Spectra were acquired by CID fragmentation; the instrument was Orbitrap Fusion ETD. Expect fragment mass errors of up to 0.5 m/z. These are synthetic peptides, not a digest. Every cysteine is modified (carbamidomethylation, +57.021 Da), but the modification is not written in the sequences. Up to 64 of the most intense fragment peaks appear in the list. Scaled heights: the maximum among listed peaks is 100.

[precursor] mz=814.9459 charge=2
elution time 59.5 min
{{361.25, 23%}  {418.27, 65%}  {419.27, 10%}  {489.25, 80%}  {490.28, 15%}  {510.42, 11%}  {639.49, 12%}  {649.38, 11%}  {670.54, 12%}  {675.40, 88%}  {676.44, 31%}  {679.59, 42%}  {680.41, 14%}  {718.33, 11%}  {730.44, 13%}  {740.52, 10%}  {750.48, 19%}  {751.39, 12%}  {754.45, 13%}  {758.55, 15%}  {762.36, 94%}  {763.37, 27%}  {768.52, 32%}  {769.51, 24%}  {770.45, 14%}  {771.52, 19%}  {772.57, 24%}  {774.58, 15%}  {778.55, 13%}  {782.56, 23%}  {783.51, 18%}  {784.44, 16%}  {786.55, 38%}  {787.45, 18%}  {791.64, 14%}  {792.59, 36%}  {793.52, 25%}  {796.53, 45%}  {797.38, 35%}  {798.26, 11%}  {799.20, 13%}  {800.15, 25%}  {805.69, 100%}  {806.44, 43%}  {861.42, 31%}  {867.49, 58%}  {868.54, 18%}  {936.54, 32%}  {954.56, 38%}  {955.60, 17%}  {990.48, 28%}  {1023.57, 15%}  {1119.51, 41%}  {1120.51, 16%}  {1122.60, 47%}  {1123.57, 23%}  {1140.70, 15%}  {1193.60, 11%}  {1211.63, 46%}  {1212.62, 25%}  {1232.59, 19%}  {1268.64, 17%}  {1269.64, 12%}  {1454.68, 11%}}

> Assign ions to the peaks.
y2+ +WR at 361.25; y3+ +G at 418.27; y4+ +A at 489.25; y5+ +W at 675.40; y6+ +S at 762.36; y7+ +V at 861.42; y8+ +E at 990.48; y9+ +E at 1119.51; y10+ +L at 1232.59; b5+ at 510.42; b6+ +E at 639.49; b7+ +E at 768.52; b8+ +V at 867.49; b9+ +S at 954.56; b10+ +W at 1140.70; b11+ +A at 1211.63; b12+ +G at 1268.64; b13+ +W at 1454.68; b7-H2O+ at 750.48; b9-H2O+ at 936.54; b10-H2O+ at 1122.60; b11-H2O+ at 1193.60; precursor-H2O++ at 805.69; y3+ 13C at 419.27; y4+ 13C at 490.28; y5+ 13C at 676.44; b7-H2O+ 13C at 751.39; y6+ 13C at 763.37; b8+ 13C at 868.54; b9+ 13C at 955.60; y9+ 13C at 1120.51; b10-H2O+ 13C at 1123.57; b11+ 13C at 1212.62; b12+ 13C at 1269.64

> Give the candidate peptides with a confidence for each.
{"VLALLEEVSWAGWR": "99%"}

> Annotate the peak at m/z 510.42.
What appears at m/z 510.42 is b5+, namely the first 5 residues (VLALL), charge 1+.

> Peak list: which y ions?
y2, y3, y4, y5, y6, y7, y8, y9 and y10.

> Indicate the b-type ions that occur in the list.
b5, b6, b7, b8, b9, b10, b11, b12 and b13.

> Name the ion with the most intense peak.
m/z 805.69 is identified as precursor-H2O++, representing the whole peptide after loss of water.